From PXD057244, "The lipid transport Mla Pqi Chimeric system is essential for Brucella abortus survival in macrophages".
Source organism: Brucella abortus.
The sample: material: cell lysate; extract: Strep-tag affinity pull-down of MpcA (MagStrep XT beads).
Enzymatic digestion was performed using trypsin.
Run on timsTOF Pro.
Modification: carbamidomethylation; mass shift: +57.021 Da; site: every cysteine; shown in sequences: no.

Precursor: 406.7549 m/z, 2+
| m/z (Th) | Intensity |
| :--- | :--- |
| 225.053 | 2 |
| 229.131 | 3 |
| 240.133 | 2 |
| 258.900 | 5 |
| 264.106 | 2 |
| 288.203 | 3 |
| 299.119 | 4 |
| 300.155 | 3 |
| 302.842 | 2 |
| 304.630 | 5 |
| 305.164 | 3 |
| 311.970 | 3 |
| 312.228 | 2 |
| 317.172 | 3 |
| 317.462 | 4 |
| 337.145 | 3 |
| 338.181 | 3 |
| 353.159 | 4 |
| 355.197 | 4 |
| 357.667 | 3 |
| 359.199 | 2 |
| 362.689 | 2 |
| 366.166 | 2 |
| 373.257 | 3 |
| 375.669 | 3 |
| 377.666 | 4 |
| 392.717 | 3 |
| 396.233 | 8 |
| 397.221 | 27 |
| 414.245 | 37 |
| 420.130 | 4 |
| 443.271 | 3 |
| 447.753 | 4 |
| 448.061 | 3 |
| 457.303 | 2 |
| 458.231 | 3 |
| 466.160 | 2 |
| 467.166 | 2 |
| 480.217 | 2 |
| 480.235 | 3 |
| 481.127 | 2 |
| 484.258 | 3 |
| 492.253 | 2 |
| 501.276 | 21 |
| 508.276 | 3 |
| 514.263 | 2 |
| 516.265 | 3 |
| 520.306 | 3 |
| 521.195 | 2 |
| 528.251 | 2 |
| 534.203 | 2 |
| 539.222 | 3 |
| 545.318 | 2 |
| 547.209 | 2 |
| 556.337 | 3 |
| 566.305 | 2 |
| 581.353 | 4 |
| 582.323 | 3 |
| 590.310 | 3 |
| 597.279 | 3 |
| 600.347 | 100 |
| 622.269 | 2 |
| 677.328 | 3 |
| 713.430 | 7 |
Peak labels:
414.25 y4
501.28 y5
600.35 y6
713.43 y7
312.23 b3
229.13 y2-NH3
396.23 y4-H2O
397.22 y4-NH3
240.13 internal PAA
355.20 internal VSPA
Peptide call: VIVSPAAR 0.99
Molecular formula: C36H65N11O10
Calculated mass: 811.4916 Da
Error: +4.5 ppm
Share of listed intensity explained: 58%
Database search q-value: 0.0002
Protein's organism: Brucella abortus
Observed mass: 811.495 Da
Residues the ladder does not order: P5-R8